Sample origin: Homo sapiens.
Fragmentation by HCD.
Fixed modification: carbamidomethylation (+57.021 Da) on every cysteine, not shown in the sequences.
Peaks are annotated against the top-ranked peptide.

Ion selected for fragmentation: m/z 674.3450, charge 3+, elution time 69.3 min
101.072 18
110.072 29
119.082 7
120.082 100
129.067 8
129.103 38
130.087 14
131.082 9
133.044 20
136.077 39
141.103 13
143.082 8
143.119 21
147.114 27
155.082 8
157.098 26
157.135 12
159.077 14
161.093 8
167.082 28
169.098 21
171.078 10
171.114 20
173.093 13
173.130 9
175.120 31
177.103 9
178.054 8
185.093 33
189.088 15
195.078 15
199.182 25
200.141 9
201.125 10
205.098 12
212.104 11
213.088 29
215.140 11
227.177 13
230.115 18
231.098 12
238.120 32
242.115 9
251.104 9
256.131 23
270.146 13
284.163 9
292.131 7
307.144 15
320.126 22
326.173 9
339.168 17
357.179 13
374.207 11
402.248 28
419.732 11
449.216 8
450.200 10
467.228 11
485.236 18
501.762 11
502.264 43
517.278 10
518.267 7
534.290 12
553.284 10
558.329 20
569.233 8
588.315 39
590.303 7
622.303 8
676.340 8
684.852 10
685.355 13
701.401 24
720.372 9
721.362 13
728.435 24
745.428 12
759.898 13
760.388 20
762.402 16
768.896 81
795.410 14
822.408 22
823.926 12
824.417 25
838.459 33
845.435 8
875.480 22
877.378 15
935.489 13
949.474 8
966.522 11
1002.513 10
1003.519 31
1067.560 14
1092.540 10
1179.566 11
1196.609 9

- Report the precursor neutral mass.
  The neutral mass is 2020.013 Da, from (m/z − 1.00728) × 3.

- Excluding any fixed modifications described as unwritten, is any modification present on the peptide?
  No modification to report.

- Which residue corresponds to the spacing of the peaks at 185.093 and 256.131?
  Difference 71.038, in line with alanine (A) (residue mass 71.037).

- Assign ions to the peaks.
  175.120 y1 | 402.248 y3 | 517.278 y4 | 588.315 y5 | 701.401 y6 | 838.459 y7 | 419.732 y7++ | 966.522 y8 | 1067.560 y9 | 534.290 y9++ | 1196.609 y10 | 684.852 y12++ | 720.372 y13++ | 768.896 y14++ | 185.093 b2 | 256.131 b3 | 357.179 b4 | 485.236 b5 | 676.340 y12-NH3++ | 759.898 y14-H2O++ | 760.388 y14-NH3++ | 823.926 y15-H2O++ | 824.417 y15-NH3++ | 167.082 b2-H2O | 238.120 b3-H2O | 339.168 b4-H2O | 467.228 b5-H2O | 157.098 a2 | 270.146 int PAT | 101.072 imm Q | 110.072 imm H | 685.355 y12++ M+1

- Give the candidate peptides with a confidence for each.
  PSATQPATAETQHIADQVR 99%